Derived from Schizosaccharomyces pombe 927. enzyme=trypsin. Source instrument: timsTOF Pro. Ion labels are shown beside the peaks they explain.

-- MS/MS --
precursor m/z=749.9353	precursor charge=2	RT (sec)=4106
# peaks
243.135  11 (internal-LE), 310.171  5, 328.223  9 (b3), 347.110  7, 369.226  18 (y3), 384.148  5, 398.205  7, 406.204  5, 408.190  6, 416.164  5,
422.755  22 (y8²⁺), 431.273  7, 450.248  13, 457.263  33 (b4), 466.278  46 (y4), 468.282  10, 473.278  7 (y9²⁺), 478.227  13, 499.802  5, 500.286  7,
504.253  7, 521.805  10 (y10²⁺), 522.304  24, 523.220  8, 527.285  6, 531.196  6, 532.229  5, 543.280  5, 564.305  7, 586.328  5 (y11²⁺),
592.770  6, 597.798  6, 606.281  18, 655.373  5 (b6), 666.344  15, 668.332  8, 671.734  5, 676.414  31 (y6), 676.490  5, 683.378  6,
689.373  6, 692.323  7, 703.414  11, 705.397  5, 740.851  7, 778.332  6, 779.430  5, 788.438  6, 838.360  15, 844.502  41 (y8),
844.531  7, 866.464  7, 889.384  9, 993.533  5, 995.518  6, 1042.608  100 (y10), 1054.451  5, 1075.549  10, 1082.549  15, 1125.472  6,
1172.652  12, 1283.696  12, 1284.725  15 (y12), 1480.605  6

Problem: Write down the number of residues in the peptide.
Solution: Peptide length = 14 residues.

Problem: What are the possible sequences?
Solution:
* TILEPTPAPLPPPR (confidence 0.99)